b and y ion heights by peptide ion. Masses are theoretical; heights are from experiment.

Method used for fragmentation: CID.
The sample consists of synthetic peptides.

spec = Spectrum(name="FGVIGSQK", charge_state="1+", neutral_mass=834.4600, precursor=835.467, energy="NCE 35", msms={
    275.1714: (7, "y2+"),
    304.1656: (16, "b3+"),
    362.2034: (25, "y3+"),
    417.2496: (12, "b4+"),
    419.2249: (81, "y4+"),
    474.2711: (9, "b5+"),
    532.3090: (100, "y5+"),
    561.3031: (11, "b6+"),
    631.3774: (23, "y6+"),
    688.3988: (12, "y7+"),
    689.3617: (33, "b7+")
})

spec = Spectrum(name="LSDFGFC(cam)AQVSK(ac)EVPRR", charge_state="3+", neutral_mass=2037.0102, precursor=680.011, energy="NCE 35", msms={
    201.1234: (2, "b2+"),
    316.1503: (6, "b3+"),
    457.2643: (3, "y7++"),
    463.2187: (4, "b4+"),
    506.7986: (2, "y8++"),
    520.2402: (4, "b5+"),
    570.8278: (3, "y9++"),
    606.3464: (8, "y10++"),
    656.3839: (3, "y5+"),
    667.3086: (5, "b6+"),
    686.3617: (8, "y11++"),
    759.8959: (31, "y12++"),
    788.4067: (100, "y13++"),
    827.3392: (1, "b7+"),
    861.9409: (48, "y14++"),
    898.3763: (2, "b8+"),
    913.5214: (2, "y7+"),
    919.4543: (64, "y15++"),
    962.9703: (36, "y16++")
})

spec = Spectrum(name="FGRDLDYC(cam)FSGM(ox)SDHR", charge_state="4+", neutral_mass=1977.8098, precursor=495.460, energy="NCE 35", msms={
    175.1190: (1, "y1+"),
    312.1779: (6, "y2+"),
    318.1362: (4, "y8+++"),
    331.1398: (1, "y5++"),
    352.6718: (14, "b6++"),
    359.6505: (8, "y6++"),
    361.1983: (1, "b3+"),
    371.4798: (13, "y9+++"),
    403.1665: (26, "y7++"),
    425.8342: (23, "y10+++"),
    427.2048: (1, "y3+"),
    434.2034: (17, "b7++"),
    464.1765: (1, "y11+++"),
    476.2252: (4, "b4+"),
    476.7007: (100, "y8++"),
    514.2368: (17, "y4+"),
    556.7160: (32, "y9++"),
    587.7529: (4, "b9++"),
    589.3093: (3, "b5+"),
    592.2473: (2, "y14+++"),
    611.2544: (9, "y15+++"),
    631.2690: (2, "b10++"),
    638.2477: (21, "y10++"),
    695.7612: (4, "y11++"),
    704.3362: (13, "b6+"),
    718.2937: (2, "y6+"),
    805.3257: (1, "y7+"),
    834.3268: (1, "b14++"),
    867.3995: (6, "b7+"),
    1027.4302: (1, "b8+")
})

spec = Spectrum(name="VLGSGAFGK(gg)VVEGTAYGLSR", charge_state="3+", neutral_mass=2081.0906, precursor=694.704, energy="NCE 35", msms={
    213.1598: (9, "b2+"),
    262.1510: (7, "y2+"),
    270.1812: (2, "b3+"),
    298.1635: (2, "y5++"),
    357.2133: (3, "b4+"),
    375.2350: (6, "y3+"),
    412.7167: (1, "y8++"),
    414.2347: (2, "b5+"),
    432.2565: (38, "y4+"),
    477.2380: (3, "y9++"),
    485.2718: (8, "b6+"),
    515.7877: (6, "b10++"),
    526.7722: (6, "y10++"),
    565.3218: (17, "b11++"),
    576.3064: (3, "y11++"),
    595.3198: (73, "y5+"),
    629.8431: (24, "b12++"),
    632.3402: (11, "b7+"),
    658.3539: (7, "b13++"),
    666.3569: (28, "y6+"),
    708.8777: (2, "b14++"),
    725.8860: (9, "y13++"),
    744.3963: (15, "b15++"),
    767.4046: (13, "y7+"),
    799.4203: (20, "y14++"),
    824.4261: (41, "y8+"),
    825.9279: (29, "b16++"),
    834.9388: (8, "y15++"),
    854.4387: (13, "b17++"),
    863.4496: (21, "y16++"),
    906.9656: (19, "y17++"),
    910.9807: (3, "b18++"),
    931.4996: (8, "b9+"),
    935.4763: (100, "y18++"),
    953.4687: (27, "y9+"),
    954.4967: (19, "b19++"),
    992.0184: (13, "y19++"),
    1030.5680: (13, "b10+"),
    1052.5371: (8, "y10+"),
    1129.6365: (5, "b11+"),
    1151.6055: (2, "y11+"),
    1258.6790: (2, "b12+")
})

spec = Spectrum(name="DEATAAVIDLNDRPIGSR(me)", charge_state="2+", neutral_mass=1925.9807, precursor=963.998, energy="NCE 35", msms={
    316.1139: (3, "b3+"),
    333.1881: (1, "y3+"),
    446.2722: (2, "y4+"),
    488.1987: (2, "b5+"),
    521.2936: (49, "y9++"),
    543.3250: (18, "y5+"),
    559.2358: (7, "b6+"),
    578.8071: (3, "y10++"),
    635.3491: (4, "y11++"),
    658.3043: (12, "b7+"),
    684.8834: (4, "y12++"),
    692.8388: (2, "b13++"),
    699.4260: (51, "y6+"),
    720.4019: (5, "y13++"),
    741.3652: (2, "b14++"),
    755.9205: (3, "y14++"),
    771.3883: (8, "b8+"),
    797.9072: (5, "b15++"),
    806.4443: (4, "y15++"),
    814.4530: (4, "y7+"),
    826.4179: (1, "b16++"),
    841.9628: (31, "y16++"),
    886.4153: (6, "b9+"),
    906.4841: (100, "y17++"),
    928.4959: (4, "y8+"),
    999.4993: (4, "b10+"),
    1041.5800: (29, "y9+"),
    1113.5422: (3, "b11+"),
    1156.6069: (3, "y10+"),
    1228.5692: (8, "b12+"),
    1269.6909: (2, "y11+"),
    1368.7594: (2, "y12+"),
    1384.6703: (13, "b13+"),
    1481.7230: (1, "b14+"),
    1594.8071: (2, "b15+"),
    1651.8286: (1, "b16+"),
    1738.8606: (6, "b17+")
})

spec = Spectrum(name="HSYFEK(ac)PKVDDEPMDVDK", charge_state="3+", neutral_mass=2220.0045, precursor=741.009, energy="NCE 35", msms={
    225.0982: (8, "b2+"),
    262.1397: (7, "y2+"),
    268.1186: (2, "b4++"),
    352.6678: (3, "y6++"),
    361.2082: (17, "y3+"),
    388.1616: (3, "b3+"),
    417.6927: (4, "b6++"),
    466.2191: (7, "b7++"),
    474.7026: (2, "y8++"),
    476.2351: (9, "y4+"),
    530.2665: (7, "b8++"),
    532.2161: (4, "y9++"),
    535.2300: (8, "b4+"),
    579.8007: (7, "b9++"),
    581.7502: (8, "y10++"),
    607.2756: (2, "y5+"),
    637.3142: (15, "b10++"),
    645.7977: (6, "y11++"),
    664.2725: (14, "b5+"),
    694.3241: (48, "y12++"),
    704.3284: (39, "y6+"),
    759.3490: (5, "b12++"),
    779.3769: (31, "y13++"),
    833.3710: (26, "y7+"),
    834.3781: (42, "b6+"),
    843.8982: (6, "y14++"),
    873.3956: (5, "b14++"),
    917.4324: (36, "y15++"),
    930.9091: (21, "b15++"),
    931.4308: (25, "b7+"),
    948.3979: (27, "y8+"),
    980.4433: (15, "b16++"),
    998.9641: (100, "y16++"),
    1037.9568: (41, "b17++"),
    1042.4801: (86, "y17++"),
    1059.5258: (3, "b8+"),
    1063.4248: (23, "y9+"),
    1162.4933: (10, "y10+"),
    1273.6212: (2, "b10+"),
    1290.5883: (1, "y11+"),
    1387.6410: (11, "y12+"),
    1388.6481: (8, "b11+"),
    1517.6907: (3, "b12+")
})

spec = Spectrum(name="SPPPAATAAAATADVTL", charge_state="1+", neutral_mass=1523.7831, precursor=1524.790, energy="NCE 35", msms={
    521.2719: (2, "b6+"),
    622.3195: (2, "b7+"),
    693.3566: (4, "b8+"),
    764.3937: (8, "b9+"),
    835.4308: (14, "b10+"),
    906.4680: (19, "b11+"),
    1007.5156: (14, "b12+"),
    1078.5527: (19, "b13+"),
    1193.5797: (49, "b14+"),
    1243.6528: (2, "y14+"),
    1292.6481: (93, "b15+"),
    1340.7056: (100, "y15+"),
    1393.6958: (37, "b16+"),
    1437.7584: (6, "y16+")
})

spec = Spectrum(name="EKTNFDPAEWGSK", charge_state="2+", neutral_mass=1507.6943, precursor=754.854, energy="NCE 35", msms={
    258.1448: (3, "b2+"),
    291.1663: (10, "y3+"),
    473.2354: (4, "b4+"),
    477.2456: (29, "y4+"),
    518.7404: (1, "y9++"),
    575.7618: (2, "y10++"),
    606.2882: (9, "y5+"),
    620.3038: (3, "b5+"),
    626.2856: (1, "y11++"),
    677.3253: (3, "y6+"),
    681.8017: (4, "b12++"),
    690.3331: (8, "y12++"),
    735.3308: (16, "b6+"),
    774.3781: (100, "y7+"),
    889.4050: (30, "y8+"),
    903.4207: (3, "b8+"),
    1032.4633: (5, "b9+"),
    1036.4734: (22, "y9+"),
    1218.5426: (4, "b10+"),
    1362.5961: (2, "b12+")
})